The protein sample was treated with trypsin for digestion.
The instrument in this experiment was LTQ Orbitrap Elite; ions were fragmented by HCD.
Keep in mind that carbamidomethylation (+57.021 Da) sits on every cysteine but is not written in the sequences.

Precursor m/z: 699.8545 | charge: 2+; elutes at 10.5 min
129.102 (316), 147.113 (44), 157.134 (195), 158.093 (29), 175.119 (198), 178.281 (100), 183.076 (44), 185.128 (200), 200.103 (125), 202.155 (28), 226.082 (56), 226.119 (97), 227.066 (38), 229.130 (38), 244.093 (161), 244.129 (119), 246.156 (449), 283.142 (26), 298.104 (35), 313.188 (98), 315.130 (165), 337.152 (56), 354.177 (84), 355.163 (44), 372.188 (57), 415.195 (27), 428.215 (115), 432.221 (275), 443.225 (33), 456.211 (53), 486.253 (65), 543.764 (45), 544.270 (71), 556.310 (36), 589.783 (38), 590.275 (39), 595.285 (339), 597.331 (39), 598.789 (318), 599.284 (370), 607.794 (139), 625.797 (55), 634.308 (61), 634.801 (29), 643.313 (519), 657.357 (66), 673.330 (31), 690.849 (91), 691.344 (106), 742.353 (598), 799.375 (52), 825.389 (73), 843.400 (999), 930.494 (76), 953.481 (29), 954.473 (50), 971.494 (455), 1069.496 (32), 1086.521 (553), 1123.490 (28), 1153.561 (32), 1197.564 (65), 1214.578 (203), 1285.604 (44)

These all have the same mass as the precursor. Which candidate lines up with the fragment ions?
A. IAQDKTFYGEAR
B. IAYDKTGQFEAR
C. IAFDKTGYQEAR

A fits best. Per candidate, the matched b and y ions number 19 for A, 9 for B and 8 for C.

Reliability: 99%
What each peak is:
  175.119 y1+
  246.156 y2+
  432.221 y4+
  595.285 y5+
  742.353 y6+
  843.400 y7+
  971.494 y8+
  486.253 y8++
  1086.521 y9+
  543.764 y9++
  1214.578 y10+
  607.794 y10++
  643.313 y11++
  185.128 b2+
  313.188 b3+
  428.215 b4+
  556.310 b5+
  657.357 b6+
  1153.561 b10+
  158.093 y1-NH3+
  229.130 y2-NH3+
  415.195 y4-NH3+
  825.389 y7-H2O+
  953.481 y8-H2O+
  954.473 y8-NH3+
  1069.496 y9-NH3+
  1197.564 y10-NH3+
  598.789 y10-H2O++
  599.284 y10-NH3++
  634.308 y11-H2O++
  634.801 y11-NH3++
  157.134 a2+
  690.849 prec-H2O++
  691.344 prec-NH3++
  200.103 internal AQ
  244.093 internal QD
  244.129 internal DK
  315.130 internal AQD
  372.188 internal QDK
  443.225 internal AQDK